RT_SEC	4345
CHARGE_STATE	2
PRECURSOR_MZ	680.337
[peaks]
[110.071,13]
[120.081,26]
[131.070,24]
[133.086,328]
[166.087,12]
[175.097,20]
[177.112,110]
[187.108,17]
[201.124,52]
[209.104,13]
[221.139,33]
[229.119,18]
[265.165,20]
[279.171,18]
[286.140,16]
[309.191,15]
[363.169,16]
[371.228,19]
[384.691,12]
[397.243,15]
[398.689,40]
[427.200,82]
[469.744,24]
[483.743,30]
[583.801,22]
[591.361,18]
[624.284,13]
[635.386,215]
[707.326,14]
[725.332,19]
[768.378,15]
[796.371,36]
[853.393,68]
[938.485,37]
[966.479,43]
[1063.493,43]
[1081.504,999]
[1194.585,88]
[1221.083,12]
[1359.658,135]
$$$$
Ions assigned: y1+ +F 166.087, y2+ +I 279.171, b5+ 624.284, b6+ +T 725.332, b6++ 363.169, b7+ +A 796.371, b7++ 398.689, b8+ +G 853.393, b8++ 427.200, b9+ +I 966.479, b9++ 483.743, b10+ +D 1081.504, b11+ +I 1194.585, b6-H2O+ 707.326, b10-H2O+ 1063.493, a7+ 768.378, a9+ 938.485, internal ID-CO 201.124, internal ID 229.119, internal GID 286.140, H immonium 110.071, F immonium 120.081
Peptide call: HRESNTAGIDIF
Certainty: very strong
Modifications: none; Theoretical neutral mass: 1358.6579 Da; Bonds covered: 7 of 11; Protein match: Chloride intracellular channel protein 5 (CLIC5, Q9NZA1); Stretches of unproven order: H1-N5

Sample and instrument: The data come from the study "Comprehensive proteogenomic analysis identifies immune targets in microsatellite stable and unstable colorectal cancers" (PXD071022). Sample organism: Homo sapiens. Experimental condition: material: primary tumor tissue (colon); clinical group: colorectal adenocarcinoma; extract: HLA class I peptides (W6/32 immunoprecipitation). The peptides went into the measurement without being digested by a protease. The spectra were recorded on Orbitrap Ascend.